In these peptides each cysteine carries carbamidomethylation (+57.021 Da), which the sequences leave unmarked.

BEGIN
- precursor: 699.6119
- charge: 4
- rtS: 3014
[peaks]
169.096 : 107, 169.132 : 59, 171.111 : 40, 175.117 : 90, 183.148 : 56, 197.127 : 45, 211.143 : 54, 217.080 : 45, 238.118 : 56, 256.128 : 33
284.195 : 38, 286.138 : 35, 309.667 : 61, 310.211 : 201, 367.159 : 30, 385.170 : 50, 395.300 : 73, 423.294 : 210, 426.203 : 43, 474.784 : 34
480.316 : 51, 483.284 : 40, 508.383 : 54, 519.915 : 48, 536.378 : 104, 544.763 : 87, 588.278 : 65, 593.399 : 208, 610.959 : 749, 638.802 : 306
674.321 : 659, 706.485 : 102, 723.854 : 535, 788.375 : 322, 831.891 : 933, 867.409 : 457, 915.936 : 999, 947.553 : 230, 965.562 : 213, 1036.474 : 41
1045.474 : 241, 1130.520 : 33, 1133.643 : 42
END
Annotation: internal-PA 169.096 | internal-PV-CO 169.132 | internal-LG 171.111 | y1 175.117 | a2 183.148 | internal-PV 197.127 | b2 211.143 | internal-SE 217.080 | internal-SPA-H2O 238.118 | internal-SPA 256.128 | internal-LLG 284.195 | internal-GID 286.138 | y5²⁺ 309.667 | b3 310.211 | internal-PASE 385.170 | a4 395.300 | b4 423.294 | y11³⁺ 426.203 | internal-PVLLG 480.316 | a5 508.383 | b5 536.378 | y9²⁺ 544.763 | y10²⁺ 588.278 | b6 593.399 | y17³⁺ 610.959 | y11²⁺ 638.802 | y12²⁺ 674.321 | b7 706.485 | y13²⁺ 723.854 | y14²⁺ 788.375 | y15²⁺ 831.891 | y16²⁺ 867.409 | y17²⁺ 915.936 | b10-H2O 947.553 | b10 965.562 | y20-H2O²⁺ 1036.474 | y20²⁺ 1045.474 | y22²⁺ 1130.520 | b12 1133.643
Hits:
* LPVLLGIDGSPASEVATSHAFDEASRR	good, 95%
Error: -2.3 ppm
Share of listed intensity explained: 98%
Bonds covered: 17 of 26
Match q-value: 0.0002
From protein: Universal stress protein MSMEG_3950/MSMEI_3859 (MSMEG_3950, A0QZA1)
Taxon: Mycolicibacterium smegmatis
Measured neutral mass: 2794.418 Da
Stretches of unproven order: L1-P2, D8-S10, H19-D22, E23-R26

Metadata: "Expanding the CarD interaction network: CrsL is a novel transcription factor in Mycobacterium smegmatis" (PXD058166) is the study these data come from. Source species: Mycolicibacterium smegmatis. enzyme=trypsin. Spectra were recorded on Orbitrap Fusion Lumos using HCD fragmentation.